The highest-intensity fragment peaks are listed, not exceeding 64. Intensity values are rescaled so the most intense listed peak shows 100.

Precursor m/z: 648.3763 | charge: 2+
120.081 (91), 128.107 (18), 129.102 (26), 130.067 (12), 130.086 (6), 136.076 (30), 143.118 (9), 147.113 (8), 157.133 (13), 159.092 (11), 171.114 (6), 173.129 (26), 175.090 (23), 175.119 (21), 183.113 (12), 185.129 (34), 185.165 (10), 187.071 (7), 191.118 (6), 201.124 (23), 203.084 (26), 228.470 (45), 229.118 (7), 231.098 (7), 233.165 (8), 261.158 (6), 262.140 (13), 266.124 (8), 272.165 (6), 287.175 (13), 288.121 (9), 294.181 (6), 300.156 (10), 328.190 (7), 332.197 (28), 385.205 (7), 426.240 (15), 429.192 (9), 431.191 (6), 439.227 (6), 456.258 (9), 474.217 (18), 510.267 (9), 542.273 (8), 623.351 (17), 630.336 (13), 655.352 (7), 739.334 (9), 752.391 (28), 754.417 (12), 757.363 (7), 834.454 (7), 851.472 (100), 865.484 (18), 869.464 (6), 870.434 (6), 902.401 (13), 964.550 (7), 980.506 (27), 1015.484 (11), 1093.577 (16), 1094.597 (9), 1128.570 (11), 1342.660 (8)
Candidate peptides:
1. ALFLPGGALPSPR, 99%
Chemical formula: C61H98N16O15
Theoretical neutral mass: 1294.7398 Da
Precursor error: -1.3 ppm
Species: Homo sapiens
Neutral mass: 1294.738 Da
Order taken from the database: A1-L2, G6-L9, P10-P12
Explained peaks:
- 120.081: Imm-F
- 157.133: a2
- 175.119: y1
- 185.129: b2
- 332.197: b3
- 426.240: y9^2
- 439.227: y4-17
- 456.258: y4
- 623.351: y6-17
- 754.417: y8
- 834.454: y9-17
- 851.472: y9
- 964.550: y10
- 1094.597: y11-17
Further peaks fit a co-eluting peptide: VTEGLVDVILYHQPDDK, charge 3, m/z 647.67; its peaks: y1 147.113, b2 201.124, y2 262.140, y4 474.217, y6 739.334, y7 902.401, y8 1015.484, y9 1128.570, y11 1342.660

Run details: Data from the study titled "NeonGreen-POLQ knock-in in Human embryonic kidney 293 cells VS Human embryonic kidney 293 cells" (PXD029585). The sample analysed here came from Homo sapiens. Sample conditions: strain: HEK-293T; material: nuclear extract; extract: mNeonGreen-Trap immunoprecipitation. Peptides were produced with trypsin as the protease. The instrument was Orbitrap Exploris 480, and the fragmentation method was HCD.